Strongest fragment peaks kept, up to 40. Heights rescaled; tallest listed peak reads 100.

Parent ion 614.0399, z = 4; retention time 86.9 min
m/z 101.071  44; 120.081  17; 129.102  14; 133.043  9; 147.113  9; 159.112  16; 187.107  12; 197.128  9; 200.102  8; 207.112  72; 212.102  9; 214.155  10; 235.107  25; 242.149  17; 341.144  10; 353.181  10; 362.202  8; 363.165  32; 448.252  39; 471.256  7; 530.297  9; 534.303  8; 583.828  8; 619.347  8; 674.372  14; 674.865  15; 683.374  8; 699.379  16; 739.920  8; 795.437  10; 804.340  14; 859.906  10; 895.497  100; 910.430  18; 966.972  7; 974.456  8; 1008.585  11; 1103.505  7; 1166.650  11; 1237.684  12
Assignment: VSSSC(cam)LTMENKLEGIGQFHC(cam)R [fairly confident]
Mods: carbamidomethylation on C5 and carbamidomethylation on C20 | Elemental formula: C101H165N31O34S3 | Theoretical neutral mass: 2452.1297 Da | Bond coverage: 6 of 20 | Taxon: Mus musculus | Precursor neutral mass: 2452.130 Da | Stretches of unproven order: V1-S2, S3-C5, M8-L12, G14-R21
Fragment ions: 101.071 -> immonium Q; 910.430 -> y15^2; 120.081 -> immonium F; 159.112 -> a2; 187.107 -> b2; 859.906 -> y14^2; 133.043 -> immonium C(cam); 974.456 -> y8; 966.972 -> y16^2; 1103.505 -> y9
Probable co-eluting peptide: SFQIQASALPVSHISQK, 3+, precursor 614.34. Ions: 147.113 -> y1; 235.107 -> b2; 362.202 -> y3; 363.165 -> b3; 699.379 -> y6; 895.497 -> y8; 1008.585 -> y9; 1166.650 -> y11; 1237.684 -> y12

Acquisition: The study's record names Mus musculus and Rattus norvegicus. Sample conditions: material: brain membrane fraction; treatment: none (input membranes); method: Q Exactive HF-X, HCD top25. Protein cleavage by trypsin. Dissociation method: HCD.